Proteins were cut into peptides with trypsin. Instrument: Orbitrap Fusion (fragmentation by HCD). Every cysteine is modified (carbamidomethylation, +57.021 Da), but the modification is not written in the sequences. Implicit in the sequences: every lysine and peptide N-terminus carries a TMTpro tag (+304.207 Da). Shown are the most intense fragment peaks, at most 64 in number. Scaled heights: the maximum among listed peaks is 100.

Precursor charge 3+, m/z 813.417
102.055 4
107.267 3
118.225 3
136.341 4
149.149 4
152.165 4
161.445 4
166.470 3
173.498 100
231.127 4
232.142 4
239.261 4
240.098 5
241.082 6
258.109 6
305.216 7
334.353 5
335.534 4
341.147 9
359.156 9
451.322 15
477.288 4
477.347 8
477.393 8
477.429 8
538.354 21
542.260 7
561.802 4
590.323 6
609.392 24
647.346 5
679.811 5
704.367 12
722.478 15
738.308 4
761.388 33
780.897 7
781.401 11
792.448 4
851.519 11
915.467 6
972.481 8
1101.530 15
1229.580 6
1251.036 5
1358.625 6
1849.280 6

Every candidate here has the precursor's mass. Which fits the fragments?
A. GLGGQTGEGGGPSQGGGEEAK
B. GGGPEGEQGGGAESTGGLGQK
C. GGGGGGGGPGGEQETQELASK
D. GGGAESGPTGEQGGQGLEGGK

Candidate C, GGGGGGGGPGGEQETQELASK. Looking at matched b and y ions, we get 1 for A, 1 for B, 14 for C and 2 for D.

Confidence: 0.99
Explained peaks: 102.055 is imm E; 240.098 is internal-EQ-H2O; 258.109 is internal-EQ; 305.216 is whole tag; 341.147 is internal-PGGE; 359.156 is internal-QET; 451.322 is y1+; 538.354 is y2+; 590.323 is b5+; 609.392 is y3+; 647.346 is b6+; 704.367 is b7+; 722.478 is y4+; 761.388 is b8+; 851.519 is y5+; 915.467 is b10+; 972.481 is b11+; 1101.530 is b12+; 1229.580 is b13+; 1358.625 is b14+